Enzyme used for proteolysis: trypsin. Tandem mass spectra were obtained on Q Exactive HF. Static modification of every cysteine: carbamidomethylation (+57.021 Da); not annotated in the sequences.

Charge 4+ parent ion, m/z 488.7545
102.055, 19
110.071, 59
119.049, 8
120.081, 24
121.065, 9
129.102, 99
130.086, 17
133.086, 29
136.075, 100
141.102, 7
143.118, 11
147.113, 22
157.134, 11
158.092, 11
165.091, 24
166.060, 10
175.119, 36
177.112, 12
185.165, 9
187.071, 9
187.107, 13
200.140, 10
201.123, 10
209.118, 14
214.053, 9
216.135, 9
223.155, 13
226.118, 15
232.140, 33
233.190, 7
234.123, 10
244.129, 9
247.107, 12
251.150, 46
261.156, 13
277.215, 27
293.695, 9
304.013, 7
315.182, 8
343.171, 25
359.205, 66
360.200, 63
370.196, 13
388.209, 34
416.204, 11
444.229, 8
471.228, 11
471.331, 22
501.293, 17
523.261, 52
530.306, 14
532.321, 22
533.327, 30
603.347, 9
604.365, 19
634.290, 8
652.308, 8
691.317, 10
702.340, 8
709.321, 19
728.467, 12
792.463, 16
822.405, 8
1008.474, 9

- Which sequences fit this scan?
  {"LHHLLDSKGELGEYQGR": "99%"}

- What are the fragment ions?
  175.119 -> y1, 232.140 -> y2, 360.200 -> y3, 523.261 -> y4, 652.308 -> y5, 709.321 -> y6, 822.405 -> y7, 1008.474 -> y9, 251.150 -> b2, 388.209 -> b3, 501.293 -> b4, 158.092 -> y1-17, 343.171 -> y3-17, 634.290 -> y5-18, 691.317 -> y6-18, 370.196 -> b3-18, 223.155 -> a2, 187.071 -> internal GE, 216.135 -> internal SK, 102.055 -> immonium E, 110.071 -> immonium H, 136.075 -> immonium Y

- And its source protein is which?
  DnaJ domain protein (HCBAA847_2181, A0AAI8MPQ1), residues 73 to 89.

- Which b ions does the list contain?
  b2, b3 and b4.

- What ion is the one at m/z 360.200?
  The peak at m/z 360.200 comes from y3, that is, the last 3 residues (QGR), charge 1+.